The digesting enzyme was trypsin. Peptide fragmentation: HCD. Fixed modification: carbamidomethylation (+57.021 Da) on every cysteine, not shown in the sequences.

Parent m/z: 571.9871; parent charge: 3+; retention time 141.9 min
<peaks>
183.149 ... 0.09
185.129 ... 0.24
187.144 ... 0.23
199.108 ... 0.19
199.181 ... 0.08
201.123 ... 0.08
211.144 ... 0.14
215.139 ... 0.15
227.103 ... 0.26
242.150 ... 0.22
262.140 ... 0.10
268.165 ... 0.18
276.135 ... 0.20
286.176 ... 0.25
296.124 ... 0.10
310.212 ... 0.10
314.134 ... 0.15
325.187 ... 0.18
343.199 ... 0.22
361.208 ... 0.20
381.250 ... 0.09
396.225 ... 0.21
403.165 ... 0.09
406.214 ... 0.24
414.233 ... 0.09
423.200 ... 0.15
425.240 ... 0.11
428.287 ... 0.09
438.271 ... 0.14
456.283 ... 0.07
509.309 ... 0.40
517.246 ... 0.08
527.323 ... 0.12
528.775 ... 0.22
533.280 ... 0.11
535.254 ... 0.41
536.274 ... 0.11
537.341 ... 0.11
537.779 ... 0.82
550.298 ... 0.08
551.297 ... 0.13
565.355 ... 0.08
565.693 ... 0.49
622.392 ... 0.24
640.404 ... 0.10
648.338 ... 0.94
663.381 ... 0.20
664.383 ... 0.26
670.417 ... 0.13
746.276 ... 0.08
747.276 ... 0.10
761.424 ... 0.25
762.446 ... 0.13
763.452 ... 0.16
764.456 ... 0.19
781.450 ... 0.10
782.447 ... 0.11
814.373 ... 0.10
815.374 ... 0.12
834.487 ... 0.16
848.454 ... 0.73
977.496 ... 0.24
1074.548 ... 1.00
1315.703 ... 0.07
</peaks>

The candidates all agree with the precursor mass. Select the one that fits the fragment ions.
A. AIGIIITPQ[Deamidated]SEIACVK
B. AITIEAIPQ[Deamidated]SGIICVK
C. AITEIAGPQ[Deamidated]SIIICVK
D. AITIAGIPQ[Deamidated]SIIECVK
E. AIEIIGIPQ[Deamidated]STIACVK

Option D.

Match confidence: confident, 98%
Explained peaks:
- y(3), 406.214
- y(4), 535.254
- y(5), 648.338
- y(6), 761.424
- y(7), 848.454
- y(8), 977.496
- y(9), 1074.548
- y(9)^2, 537.779
- y(12), 1315.703
- b(2), 185.129
- b(3), 286.176
- b(6), 527.323
- b(7), 640.404
- y(4)-18, 517.246
- y(9)-18^2, 528.775
- b(3)-18, 268.165
- b(4)-18, 381.250
- b(6)-18, 509.309
- b(7)-18, 622.392
- internal IP-28, 183.149
- internal IT-28, 187.144
- internal PQ[Deamidated]-28, 199.108
- internal SI, 201.123
- internal IP, 211.144
- internal IT, 215.139
- internal PQ[Deamidated], 227.103
- internal IAG, 242.150
- internal PQ[Deamidated]S-18, 296.124
- internal PQ[Deamidated]S, 314.134
- internal TIAG, 343.199
- internal IEC, 403.165